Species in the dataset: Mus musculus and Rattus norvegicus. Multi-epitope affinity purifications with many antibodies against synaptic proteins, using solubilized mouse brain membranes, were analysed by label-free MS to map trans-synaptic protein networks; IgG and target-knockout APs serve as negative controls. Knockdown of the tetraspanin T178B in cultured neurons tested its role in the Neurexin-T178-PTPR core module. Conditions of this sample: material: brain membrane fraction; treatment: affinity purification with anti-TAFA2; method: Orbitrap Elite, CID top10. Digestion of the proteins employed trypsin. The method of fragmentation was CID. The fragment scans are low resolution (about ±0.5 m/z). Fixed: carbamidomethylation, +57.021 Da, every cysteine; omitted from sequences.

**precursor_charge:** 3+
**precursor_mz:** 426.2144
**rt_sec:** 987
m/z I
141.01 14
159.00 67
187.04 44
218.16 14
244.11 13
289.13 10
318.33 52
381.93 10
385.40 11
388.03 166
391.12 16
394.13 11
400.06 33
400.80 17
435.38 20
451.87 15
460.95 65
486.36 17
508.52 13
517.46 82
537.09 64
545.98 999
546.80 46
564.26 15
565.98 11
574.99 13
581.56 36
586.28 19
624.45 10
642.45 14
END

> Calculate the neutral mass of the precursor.
By the relation M = (m/z − 1.00728) × 3, M is 1275.621 Da.

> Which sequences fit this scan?
DAGIREAECKK, secure, 99%

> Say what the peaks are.
159.00: a2
187.04: b2
318.33: y5++
388.03: y10+++
435.38: y3
460.95: y7++
517.46: y8++
545.98: y9++
581.56: y10++

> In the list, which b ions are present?
b2.

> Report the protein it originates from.
Flotillin-2 (Flot2, Q60634, Mus musculus), residues 189 to 199 (not unique: other genes encoding it, 1).

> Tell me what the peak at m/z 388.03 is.
m/z 388.03 is assigned as y10+++, that is, the last 10 residues (AGIREAECKK), charge 3+.